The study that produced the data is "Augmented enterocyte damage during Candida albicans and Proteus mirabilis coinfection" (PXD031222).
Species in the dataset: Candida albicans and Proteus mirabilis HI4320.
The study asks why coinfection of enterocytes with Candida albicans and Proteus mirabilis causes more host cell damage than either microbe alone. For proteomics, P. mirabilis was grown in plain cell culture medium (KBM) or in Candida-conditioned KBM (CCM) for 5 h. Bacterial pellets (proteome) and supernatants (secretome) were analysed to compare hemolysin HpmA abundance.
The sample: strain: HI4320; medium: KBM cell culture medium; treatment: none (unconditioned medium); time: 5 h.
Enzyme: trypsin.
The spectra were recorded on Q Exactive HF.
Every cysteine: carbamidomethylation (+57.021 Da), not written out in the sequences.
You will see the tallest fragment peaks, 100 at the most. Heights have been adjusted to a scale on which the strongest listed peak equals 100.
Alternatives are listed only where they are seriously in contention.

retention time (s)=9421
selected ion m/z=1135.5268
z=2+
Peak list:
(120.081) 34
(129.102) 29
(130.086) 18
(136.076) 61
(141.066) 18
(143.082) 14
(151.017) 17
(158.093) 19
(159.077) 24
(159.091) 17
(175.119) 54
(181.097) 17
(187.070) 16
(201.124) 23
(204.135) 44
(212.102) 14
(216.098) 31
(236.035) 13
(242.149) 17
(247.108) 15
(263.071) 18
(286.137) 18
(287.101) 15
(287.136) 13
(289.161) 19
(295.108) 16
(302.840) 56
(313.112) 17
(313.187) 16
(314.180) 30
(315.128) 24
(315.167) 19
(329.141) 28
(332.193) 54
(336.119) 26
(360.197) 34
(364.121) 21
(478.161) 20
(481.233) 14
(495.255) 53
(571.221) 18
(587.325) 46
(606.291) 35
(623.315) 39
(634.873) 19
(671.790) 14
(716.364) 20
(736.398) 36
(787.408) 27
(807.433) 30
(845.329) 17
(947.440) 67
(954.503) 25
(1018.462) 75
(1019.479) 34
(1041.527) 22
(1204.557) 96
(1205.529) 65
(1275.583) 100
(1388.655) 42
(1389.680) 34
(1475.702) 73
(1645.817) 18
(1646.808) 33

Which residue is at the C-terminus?
R = arginine.

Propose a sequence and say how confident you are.
GTSTYDGLSLAWACAENLANR
How sure: 0.98
Lower-ranked matches: n/a

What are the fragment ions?
175.12 → y1 +R
289.16 → y2 +N
360.20 → y3 +A
587.33 → y5 +NL
716.36 → y6 +E
787.41 → y7 +A
947.44 → y8 +C
1018.46 → y9 +A
1204.56 → y10 +W
1275.58 → y11 +A
1388.66 → y12 +L
1475.70 → y13 +S
1645.82 → y15 +GL
159.08 → b2 +GT
158.09 → y1-NH3
141.07 → b2-H2O
329.14 → b4-H2O
201.12 → int(LS)
286.14 → int(DGL)
315.13 → int(AEN)
336.12 → int(YDG)
136.08 → Imm-Y
159.09 → Imm-W
1646.81 → y15 M+1

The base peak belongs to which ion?
The ion observed at m/z 1275.583 is y11. It represents the last 11 residues (AWACAENLANR), charge 1+.

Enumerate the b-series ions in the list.
b2.